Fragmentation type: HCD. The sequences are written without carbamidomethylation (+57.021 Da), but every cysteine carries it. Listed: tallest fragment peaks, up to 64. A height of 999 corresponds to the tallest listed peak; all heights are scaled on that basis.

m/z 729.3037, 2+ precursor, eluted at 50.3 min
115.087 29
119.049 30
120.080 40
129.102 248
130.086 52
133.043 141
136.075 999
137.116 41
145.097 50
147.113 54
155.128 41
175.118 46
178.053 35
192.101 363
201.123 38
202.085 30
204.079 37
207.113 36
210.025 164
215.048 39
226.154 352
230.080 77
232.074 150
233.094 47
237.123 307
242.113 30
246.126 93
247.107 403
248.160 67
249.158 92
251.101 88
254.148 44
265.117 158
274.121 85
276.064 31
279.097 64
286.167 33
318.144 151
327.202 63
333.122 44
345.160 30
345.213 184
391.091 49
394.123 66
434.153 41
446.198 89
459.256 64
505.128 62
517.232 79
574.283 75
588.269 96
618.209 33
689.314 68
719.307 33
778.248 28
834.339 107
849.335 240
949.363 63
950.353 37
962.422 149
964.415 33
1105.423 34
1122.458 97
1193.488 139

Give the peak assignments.
y2 248.16
y3 345.21
y4 459.26
y5 574.28
y6 689.31
y6(2+) 345.16
y7 849.34
y8 962.42
y9 1122.46
y10 1193.49
b2 265.12
y3-H2O 327.20
y9-NH3 1105.42
b2-H2O 247.11
b3-H2O 318.14
a2 237.12
int. AC-CO 204.08
int. PK 226.15
int. AC 232.07
int. CL-CO 246.13
int. CL 274.12
int. CD 276.06
int. TAC 333.12
int. CDD 391.09
int. CLC 434.15
imm. C(cam) 133.04
imm. Y 136.08

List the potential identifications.
YTACLCDDNPKT
Confidence: 99%
Close rivals: none found

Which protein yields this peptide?
Prolactin-inducible protein (PIP, P12273), residues 86 to 97.

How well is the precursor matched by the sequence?
Theory gives m/z 729.3054; the error is then -2.3 ppm.

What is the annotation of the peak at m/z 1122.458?
m/z 1122.458, ion y9, the last 9 residues (CLCDDNPKT), charge 1+.

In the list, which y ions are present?
y2, y3, y4, y5, y6, y7, y8, y9 and y10.